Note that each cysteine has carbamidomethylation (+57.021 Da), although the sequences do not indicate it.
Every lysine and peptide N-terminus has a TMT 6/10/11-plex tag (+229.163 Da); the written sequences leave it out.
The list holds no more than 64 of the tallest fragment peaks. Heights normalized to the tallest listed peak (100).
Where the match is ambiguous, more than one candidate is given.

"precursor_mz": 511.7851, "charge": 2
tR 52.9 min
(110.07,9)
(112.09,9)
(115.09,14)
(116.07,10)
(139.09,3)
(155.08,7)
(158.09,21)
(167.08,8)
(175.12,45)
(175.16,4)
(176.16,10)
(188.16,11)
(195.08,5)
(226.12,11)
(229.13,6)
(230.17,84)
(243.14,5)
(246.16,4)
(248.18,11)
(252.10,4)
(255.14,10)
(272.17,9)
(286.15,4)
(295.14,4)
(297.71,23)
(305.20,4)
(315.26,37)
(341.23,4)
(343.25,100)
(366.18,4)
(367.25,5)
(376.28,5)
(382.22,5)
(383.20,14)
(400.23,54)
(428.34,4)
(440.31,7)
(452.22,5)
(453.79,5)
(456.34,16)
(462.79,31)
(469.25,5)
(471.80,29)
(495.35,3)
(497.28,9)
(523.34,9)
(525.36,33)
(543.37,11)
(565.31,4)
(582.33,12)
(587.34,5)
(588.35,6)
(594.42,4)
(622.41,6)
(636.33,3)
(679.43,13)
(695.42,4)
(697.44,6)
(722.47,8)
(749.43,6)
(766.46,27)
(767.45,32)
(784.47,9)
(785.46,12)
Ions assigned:
343.25 → b1
230.17 → intact tag
400.23 → y4
175.12 → y1
315.26 → a1
525.36 → b3-H3PO4
462.79 → precursor-H3PO4++
158.09 → y1-NH3
456.34 → b2
383.20 → y4-NH3
679.43 → b5-H3PO4
582.33 → y6-H3PO4
226.12 → int(PGA)
112.09 → imm. R-NH3
155.08 → int(PG)
229.13 → y2-NH3
622.41 → b4-H3PO4
469.25 → y5-H3PO4
382.22 → y4-H2O
246.16 → y2
428.34 → a2
286.15 → y3-NH3
Hits:
1. LLS[Phospho]PGAR (near certain, 99%)
Calculated monoisotopic mass: 1021.5524 Da
Source protein: Catechol O-methyltransferase (COMT, P21964)
Residues the ladder does not order: P4-G5

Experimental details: Sample: Homo sapiens. Sample details: strain: KKU-100; material: biliary tract cancer cells; extract: IMAC phosphopeptide enrichment. The proteins were cleaved with trypsin. Mass spectrometer used: Q Exactive.